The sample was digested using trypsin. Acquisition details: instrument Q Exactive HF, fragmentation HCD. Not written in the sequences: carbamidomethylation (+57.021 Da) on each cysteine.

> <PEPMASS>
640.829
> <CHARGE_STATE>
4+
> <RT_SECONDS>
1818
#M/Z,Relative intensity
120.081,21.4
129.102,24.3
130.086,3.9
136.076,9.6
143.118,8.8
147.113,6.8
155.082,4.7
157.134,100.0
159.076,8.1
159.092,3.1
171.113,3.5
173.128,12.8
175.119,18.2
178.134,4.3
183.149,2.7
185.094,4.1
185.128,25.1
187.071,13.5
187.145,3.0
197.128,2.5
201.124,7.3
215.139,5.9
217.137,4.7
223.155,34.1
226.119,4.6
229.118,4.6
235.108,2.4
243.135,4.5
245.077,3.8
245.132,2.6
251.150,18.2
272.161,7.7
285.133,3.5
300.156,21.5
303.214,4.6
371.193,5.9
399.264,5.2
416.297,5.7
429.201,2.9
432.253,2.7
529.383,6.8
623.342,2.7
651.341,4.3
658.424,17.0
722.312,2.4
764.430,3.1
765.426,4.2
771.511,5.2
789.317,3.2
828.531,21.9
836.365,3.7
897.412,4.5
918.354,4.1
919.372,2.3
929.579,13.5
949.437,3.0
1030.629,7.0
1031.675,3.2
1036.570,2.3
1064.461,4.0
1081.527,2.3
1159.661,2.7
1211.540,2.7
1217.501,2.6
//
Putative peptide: AIDALEGMKGDNADETTGIEIIKR
Match confidence: 99%
Chemical formula: C107H182N30O40S
Calculated mass: 2559.2850 Da
Intensity explained: 58%
Bond coverage: 13 of 23
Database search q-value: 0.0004
Precursor neutral mass: 2559.287 Da
Order not fixed by the main ion series: A1-I2, L5-D14
Annotation: 175.119 = y1 | 303.214 = y2 | 416.297 = y3 | 529.383 = y4 | 658.424 = y5 | 771.511 = y6 | 828.531 = y7 | 929.579 = y8 | 1030.629 = y9 | 1159.661 = y10 | 185.128 = b2 | 300.156 = b3 | 371.193 = b4 | 157.134 = a2 | 272.161 = a3 | 143.118 = int. GI-CO | 159.076 = int. TG | 171.113 = int. GI | 187.071 = int. DA | 201.124 = int. ID-CO | 215.139 = int. LE-CO | 229.118 = int. ID | 243.135 = int. LE | 245.077 = int. DE | 429.201 = int. DALE